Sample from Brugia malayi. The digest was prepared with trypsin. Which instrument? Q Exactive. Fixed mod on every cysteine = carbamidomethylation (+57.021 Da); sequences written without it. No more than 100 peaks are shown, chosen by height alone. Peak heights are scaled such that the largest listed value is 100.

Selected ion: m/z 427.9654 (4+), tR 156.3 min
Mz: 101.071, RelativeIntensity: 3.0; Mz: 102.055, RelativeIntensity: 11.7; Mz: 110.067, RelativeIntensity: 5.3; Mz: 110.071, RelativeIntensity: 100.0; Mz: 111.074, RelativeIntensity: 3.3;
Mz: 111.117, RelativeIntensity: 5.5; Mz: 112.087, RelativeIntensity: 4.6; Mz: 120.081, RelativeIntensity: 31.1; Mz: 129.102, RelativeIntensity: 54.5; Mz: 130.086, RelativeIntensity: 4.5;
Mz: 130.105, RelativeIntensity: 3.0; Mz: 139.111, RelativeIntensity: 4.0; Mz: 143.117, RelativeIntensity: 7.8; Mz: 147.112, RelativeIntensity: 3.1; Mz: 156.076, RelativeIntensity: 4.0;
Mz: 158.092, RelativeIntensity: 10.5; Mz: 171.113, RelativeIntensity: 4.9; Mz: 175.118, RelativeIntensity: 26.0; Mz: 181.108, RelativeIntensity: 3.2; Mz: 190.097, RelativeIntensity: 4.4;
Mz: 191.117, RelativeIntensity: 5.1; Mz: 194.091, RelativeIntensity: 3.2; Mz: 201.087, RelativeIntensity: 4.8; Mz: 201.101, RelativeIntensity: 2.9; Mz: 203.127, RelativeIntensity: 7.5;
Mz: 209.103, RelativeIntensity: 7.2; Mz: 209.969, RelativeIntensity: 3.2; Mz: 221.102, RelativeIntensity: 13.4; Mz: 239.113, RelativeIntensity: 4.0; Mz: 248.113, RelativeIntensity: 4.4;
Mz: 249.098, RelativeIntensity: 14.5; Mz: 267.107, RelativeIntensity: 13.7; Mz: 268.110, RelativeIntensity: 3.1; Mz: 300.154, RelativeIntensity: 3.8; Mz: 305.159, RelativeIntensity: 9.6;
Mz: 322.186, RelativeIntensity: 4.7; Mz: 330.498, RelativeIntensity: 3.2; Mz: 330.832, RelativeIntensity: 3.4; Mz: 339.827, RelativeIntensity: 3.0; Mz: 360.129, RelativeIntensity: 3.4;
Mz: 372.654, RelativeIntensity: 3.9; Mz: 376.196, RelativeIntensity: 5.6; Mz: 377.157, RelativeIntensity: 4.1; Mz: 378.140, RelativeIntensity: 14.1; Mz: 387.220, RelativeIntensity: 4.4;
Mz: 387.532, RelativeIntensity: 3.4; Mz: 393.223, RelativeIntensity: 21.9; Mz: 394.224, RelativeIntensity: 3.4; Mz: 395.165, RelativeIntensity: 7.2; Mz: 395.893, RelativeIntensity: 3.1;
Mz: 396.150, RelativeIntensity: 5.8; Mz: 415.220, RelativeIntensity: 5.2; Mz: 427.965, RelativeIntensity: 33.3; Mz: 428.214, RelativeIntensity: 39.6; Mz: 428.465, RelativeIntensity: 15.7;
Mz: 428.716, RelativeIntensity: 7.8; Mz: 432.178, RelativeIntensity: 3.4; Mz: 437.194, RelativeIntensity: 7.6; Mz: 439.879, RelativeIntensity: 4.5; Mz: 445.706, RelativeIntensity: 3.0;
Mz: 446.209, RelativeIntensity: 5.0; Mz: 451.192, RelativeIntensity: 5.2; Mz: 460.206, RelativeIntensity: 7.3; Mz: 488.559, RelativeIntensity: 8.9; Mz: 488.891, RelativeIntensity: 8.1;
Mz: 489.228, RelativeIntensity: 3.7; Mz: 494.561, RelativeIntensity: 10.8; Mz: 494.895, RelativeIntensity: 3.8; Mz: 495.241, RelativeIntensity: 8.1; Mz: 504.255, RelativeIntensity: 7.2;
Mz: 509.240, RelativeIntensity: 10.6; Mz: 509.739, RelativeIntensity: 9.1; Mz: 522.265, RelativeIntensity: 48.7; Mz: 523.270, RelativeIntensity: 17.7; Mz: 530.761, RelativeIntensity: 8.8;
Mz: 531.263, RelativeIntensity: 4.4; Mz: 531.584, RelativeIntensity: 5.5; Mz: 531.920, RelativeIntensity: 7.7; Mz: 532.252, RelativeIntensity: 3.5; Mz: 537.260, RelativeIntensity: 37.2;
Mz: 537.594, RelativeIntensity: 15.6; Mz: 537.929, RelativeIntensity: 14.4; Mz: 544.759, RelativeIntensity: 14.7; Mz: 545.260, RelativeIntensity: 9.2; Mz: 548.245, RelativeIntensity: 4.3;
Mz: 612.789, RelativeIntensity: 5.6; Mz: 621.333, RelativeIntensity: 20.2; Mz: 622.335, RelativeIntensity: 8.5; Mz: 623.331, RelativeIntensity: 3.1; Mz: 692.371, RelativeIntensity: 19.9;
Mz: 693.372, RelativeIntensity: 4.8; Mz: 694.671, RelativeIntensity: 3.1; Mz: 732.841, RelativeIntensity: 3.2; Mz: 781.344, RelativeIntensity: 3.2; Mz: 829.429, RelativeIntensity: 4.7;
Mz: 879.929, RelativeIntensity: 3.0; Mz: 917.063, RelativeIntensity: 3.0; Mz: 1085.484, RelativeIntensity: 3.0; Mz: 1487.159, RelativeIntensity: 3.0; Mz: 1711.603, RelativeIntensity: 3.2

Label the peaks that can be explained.
  110.071 immonium H
  522.265 y4
  428.214 parent^4+ isotope
  537.260 y13^3+
  427.965 parent^4+
  120.081 immonium F
  175.118 y1
  393.223 y3
  621.333 y5
  692.371 y6
  523.270 y4 isotope
  428.465 parent^4+ 2nd isotope
  537.594 y13^3+ isotope
  544.759 b9^2+
  249.098 int(HE-H2O)
  537.929 y13^3+ 2nd isotope
  378.140 int(HEE-H2O)
  267.107 int(HE)
  102.055 immonium E
  494.561 y12^3+
  509.240 b8^2+
  158.092 y1-NH3
  305.159 y2-NH3
  545.260 b9^2+ isotope
  509.739 b8^2+ isotope
  622.335 y5 isotope
  428.716 parent^4+ 3rd isotope
  143.117 int(AV-CO)
  504.255 y4-H2O
  209.103 int(HA)
  395.165 int(EQH)
  396.150 int(HEE)
  612.789 y10^2+
  415.220 y7^2+
  171.113 int(AV)
  201.087 int(EA)
  693.372 y6 isotope
  829.429 y7
  322.186 y2
  112.087 immonium R-NH3
  377.157 int(EQH-H2O)
  239.113 int(HE-CO)
  494.895 y12^3+ isotope
  300.154 int(AVE)
  394.224 y3 isotope
  111.074 immonium H isotope
  181.108 int(HA-CO)
  268.110 int(HE) isotope
  101.071 immonium Q
  339.827 b8^3+

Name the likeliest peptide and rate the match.
VKEQHEEHAVEAFR (99%)